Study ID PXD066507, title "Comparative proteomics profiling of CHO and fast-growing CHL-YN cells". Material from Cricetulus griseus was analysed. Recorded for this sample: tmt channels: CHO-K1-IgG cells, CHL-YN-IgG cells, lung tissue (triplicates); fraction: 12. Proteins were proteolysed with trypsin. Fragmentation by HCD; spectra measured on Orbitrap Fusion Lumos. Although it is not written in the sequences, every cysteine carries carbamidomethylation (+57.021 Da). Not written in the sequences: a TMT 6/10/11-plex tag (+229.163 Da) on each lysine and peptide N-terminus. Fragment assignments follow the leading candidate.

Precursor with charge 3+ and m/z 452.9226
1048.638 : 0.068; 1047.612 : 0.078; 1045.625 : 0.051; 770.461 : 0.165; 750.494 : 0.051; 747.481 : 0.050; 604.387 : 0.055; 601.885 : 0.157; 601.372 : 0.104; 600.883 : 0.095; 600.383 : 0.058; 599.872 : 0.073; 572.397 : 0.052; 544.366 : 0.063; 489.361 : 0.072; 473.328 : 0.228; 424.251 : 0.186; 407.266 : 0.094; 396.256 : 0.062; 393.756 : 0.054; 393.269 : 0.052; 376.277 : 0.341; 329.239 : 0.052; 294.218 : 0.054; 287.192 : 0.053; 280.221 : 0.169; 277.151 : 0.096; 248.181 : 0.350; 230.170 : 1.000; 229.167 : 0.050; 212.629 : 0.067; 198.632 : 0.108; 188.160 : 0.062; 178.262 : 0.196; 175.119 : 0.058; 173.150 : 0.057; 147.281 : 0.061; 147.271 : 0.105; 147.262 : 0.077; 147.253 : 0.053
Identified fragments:
y1+ +K 376.28
y2+ +L 489.36
y3+ +D 604.39
b1+ +G 287.19
b2+ +H 424.25
b2++ 212.63
b3++ +E 277.15
a2+ 396.26
intact tag 230.17
Peptide call: GHEAEDLK
How sure: 99%
Chemical formula: C53[13C]8H99N13[15N]2O19
Monoisotopic mass: 1355.7451 Da
Error: +0.7 ppm
Share of listed intensity explained: 40%
Backbone bonds with an ion: 6 of 7
Observed mass: 1355.746 Da
Order not shown by the fragments: A4-E5